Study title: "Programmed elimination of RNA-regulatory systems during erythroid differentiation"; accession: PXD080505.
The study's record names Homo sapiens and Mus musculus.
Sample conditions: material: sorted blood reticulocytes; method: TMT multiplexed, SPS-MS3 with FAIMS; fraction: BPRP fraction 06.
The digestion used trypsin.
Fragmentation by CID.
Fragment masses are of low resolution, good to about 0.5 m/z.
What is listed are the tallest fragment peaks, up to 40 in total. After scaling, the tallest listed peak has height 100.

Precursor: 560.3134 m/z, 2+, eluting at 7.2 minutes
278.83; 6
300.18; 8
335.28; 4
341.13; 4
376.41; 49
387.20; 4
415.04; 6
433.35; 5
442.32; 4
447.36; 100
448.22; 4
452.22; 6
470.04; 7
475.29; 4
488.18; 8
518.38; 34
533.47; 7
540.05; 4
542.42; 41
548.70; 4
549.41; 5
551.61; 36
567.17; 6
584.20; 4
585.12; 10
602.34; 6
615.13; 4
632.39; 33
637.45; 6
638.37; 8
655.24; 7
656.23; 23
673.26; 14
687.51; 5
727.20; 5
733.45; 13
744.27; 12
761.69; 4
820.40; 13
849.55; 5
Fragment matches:
y1 +K[TMT6plex] 376.41
y2 +A 447.36
y3 +A 518.38
y4 +N 632.39
y5 +T 733.45
y6 +S 820.40
y7++ +E 475.29
b3 +LGE 300.18
b4 +S 387.20
b5 +T 488.18
b6 +N 602.34
b7 +A 673.26
b8 +A 744.27
b6-H2O 584.20
b6-NH3 585.12
b7-H2O 655.24
b7-NH3 656.23
precursor-H2O++ 551.61
y2 isotope 448.22
Proposed sequence: LGESTNAAK[TMT6plex], 99%
Modifications: a TMT 6/10/11-plex tag on K9; Elemental formula: C44[13C]4H83N12[15N]O17; Calculated monoisotopic mass: 1118.6134 Da; Precursor mass error: -1.1 ppm; Share of listed intensity explained: 72%; Cleavages seen: 7 of 8; Measured neutral mass: 1118.612 Da